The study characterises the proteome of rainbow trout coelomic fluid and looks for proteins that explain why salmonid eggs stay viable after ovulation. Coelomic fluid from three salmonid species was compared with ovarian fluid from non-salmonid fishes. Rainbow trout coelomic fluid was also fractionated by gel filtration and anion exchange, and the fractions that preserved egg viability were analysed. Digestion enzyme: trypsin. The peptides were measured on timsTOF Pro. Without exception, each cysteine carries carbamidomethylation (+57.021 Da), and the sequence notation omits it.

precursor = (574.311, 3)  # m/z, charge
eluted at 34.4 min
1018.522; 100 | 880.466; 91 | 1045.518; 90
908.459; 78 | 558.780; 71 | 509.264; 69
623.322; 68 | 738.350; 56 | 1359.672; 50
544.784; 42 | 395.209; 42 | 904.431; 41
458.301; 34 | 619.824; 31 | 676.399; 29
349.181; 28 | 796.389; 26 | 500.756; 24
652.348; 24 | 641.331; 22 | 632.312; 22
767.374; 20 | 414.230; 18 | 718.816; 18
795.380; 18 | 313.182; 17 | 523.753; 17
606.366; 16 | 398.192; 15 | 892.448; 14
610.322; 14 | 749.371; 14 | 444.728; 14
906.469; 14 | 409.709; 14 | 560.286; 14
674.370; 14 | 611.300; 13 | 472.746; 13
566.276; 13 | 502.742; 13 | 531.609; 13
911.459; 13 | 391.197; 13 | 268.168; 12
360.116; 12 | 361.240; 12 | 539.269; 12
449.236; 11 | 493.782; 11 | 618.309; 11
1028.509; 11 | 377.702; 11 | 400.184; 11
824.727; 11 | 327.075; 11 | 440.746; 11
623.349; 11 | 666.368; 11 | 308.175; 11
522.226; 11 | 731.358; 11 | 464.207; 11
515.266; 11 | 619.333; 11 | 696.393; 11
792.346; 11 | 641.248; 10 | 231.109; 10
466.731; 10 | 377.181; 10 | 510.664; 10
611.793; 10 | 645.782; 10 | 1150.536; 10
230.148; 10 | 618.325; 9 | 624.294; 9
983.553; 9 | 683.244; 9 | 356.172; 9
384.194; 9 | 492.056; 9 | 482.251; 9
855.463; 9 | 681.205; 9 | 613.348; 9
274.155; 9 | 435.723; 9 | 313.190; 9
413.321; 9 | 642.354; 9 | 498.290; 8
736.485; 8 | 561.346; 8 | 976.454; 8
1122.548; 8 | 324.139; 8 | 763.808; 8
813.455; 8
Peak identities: 361.240 (y3), 458.301 (y4), 676.399 (y6), 813.455 (y7), 983.553 (y9), 696.393 (y12++), 623.322 (b5), 738.350 (b6), 795.380 (b7), 398.192 (b7++), 908.459 (b8), 1045.518 (b9), 558.780 (b10++), 632.312 (b11++), 230.148 (y2-H2O), 619.333 (y11-NH3++), 1028.509 (b9-NH3), 767.374 (a7), 880.466 (a8), 356.172 (internal HAF)
Proposed sequence: LDTHRDGLHAFPITK 0.99
Modifications: none
Molecular formula: C77H121N23O22
Calculated monoisotopic mass: 1719.9057 Da
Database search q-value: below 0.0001
Protein match: Hemopexin (hpxb, A0A8D0ARE1)
Protein positions: 286-300
Measured neutral mass: 1719.911 Da